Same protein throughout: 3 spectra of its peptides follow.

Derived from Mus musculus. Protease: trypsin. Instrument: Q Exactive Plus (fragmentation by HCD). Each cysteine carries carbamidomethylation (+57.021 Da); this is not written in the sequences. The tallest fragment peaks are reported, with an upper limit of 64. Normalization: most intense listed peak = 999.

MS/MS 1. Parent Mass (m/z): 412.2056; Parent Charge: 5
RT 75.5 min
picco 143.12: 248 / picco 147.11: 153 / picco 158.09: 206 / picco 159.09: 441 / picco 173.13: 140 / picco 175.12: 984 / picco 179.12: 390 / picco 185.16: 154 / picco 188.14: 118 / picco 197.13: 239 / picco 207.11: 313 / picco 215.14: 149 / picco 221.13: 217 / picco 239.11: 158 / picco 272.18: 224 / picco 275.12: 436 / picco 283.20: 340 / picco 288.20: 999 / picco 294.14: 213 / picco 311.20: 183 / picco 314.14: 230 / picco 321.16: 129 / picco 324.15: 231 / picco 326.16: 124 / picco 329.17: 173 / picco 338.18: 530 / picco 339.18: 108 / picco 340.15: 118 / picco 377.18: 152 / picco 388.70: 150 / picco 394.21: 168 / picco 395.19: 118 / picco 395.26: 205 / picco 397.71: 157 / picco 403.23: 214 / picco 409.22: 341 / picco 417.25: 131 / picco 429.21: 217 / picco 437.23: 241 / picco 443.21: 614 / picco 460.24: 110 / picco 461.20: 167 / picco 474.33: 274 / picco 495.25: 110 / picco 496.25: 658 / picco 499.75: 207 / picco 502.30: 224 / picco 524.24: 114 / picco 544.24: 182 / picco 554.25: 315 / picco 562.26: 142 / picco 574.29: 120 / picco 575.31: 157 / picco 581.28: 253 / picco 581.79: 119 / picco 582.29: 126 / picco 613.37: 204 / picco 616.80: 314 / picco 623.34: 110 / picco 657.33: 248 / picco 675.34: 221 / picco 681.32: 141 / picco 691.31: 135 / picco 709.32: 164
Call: RHEMPPHIYAISESAYR - 99%
Fragment ions: 175.12 y1 | 496.25 y4 | 443.21 b7++ | 338.18 y2 | 409.22 y3 | 554.25 b4 | 616.80 b10++ | 581.28 b9++ | 437.23 y11+++ | 499.75 b8++ | 158.09 y1-NH3 | 321.16 y2-NH3 | 326.16 b5++

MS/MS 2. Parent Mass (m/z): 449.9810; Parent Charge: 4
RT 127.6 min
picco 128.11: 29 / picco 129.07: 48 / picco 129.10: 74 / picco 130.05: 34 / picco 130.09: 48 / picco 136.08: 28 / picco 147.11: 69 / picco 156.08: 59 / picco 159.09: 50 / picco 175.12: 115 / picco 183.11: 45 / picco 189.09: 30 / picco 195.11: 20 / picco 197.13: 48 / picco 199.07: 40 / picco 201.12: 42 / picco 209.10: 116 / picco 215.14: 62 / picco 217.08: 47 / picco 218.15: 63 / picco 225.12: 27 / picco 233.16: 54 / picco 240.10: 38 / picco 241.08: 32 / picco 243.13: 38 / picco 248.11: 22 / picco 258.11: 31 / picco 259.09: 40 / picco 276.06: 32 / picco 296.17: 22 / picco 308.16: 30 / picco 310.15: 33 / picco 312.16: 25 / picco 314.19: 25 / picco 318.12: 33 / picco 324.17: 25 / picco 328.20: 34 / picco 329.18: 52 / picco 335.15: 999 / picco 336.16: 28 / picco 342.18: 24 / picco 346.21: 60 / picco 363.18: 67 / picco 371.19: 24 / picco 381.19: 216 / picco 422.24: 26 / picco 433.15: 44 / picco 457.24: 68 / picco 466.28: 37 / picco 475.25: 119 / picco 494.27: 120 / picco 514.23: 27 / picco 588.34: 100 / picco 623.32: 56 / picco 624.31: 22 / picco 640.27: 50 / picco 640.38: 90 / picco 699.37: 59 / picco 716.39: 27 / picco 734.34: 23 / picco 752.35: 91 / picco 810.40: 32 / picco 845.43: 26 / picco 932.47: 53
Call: HATALEELSEQLEQAK - 99%
Fragment ions: 381.19 b4 | 494.27 b5 | 475.25 y4 | 209.10 b2 | 588.34 y5 | 752.35 b7 | 129.10 y1-H2O | 147.11 y1 | 457.24 y4-H2O | 363.18 b4-H2O | 218.15 y2 | 346.21 y3 | 699.37 y6-NH3 | 623.32 b6 | 932.47 y8 | 329.18 y3-NH3 | 130.09 y1-NH3 | 201.12 y2-NH3 | 466.28 a5 | 328.20 y3-H2O | 310.15 b3 | 716.39 y6 | 845.43 y7 | 371.19 int(EQL) | 734.34 b7-H2O

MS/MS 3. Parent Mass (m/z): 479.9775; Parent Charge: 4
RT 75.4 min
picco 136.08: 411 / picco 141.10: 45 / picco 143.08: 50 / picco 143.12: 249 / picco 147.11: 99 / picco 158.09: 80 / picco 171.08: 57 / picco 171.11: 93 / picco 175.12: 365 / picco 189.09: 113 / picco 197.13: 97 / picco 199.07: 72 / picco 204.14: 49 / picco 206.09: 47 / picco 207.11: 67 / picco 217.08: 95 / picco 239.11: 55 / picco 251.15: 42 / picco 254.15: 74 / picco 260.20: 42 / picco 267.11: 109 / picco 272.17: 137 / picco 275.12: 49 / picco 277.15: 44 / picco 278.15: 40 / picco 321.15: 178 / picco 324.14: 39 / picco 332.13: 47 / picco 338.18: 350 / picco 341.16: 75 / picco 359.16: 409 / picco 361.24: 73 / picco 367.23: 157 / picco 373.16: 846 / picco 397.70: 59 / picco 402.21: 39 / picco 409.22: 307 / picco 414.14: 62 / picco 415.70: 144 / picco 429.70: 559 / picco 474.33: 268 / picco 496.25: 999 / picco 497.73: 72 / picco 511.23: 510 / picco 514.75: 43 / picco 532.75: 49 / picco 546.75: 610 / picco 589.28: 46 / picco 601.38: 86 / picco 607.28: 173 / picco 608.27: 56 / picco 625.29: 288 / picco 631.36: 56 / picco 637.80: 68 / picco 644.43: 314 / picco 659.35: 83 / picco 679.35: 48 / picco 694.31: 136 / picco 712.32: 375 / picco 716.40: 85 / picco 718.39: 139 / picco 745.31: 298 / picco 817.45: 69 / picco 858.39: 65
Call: HEM[Oxidation]PPHIYAISESAYR - 99%
Fragment ions: 496.25 y4 | 373.16 b6++ | 546.75 b9++ | 429.70 b7++ | 511.23 b8++ | 136.08 Imm-Y | 712.32 y6 | 175.12 y1 | 338.18 y2 | 409.22 y3 | 745.31 b6 | 625.29 y5 | 321.15 y2-NH3 | 607.28 y5-H2O | 694.31 y6-H2O | 189.09 int(SE-CO) | 267.11 b2 | 217.08 int(SE) | 158.09 y1-NH3 | 341.16 b8+++ | 199.07 int(SE-H2O) | 637.80 b11-H2O++ | 858.39 b7 | 414.14 b3 | 608.27 y5-NH3 | 239.11 a2 | 679.35 int(PPHIYA) | 277.15 int(IY) | 251.15 int(HI)

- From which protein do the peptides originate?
  Myosin-10 (Myh10, Q61879).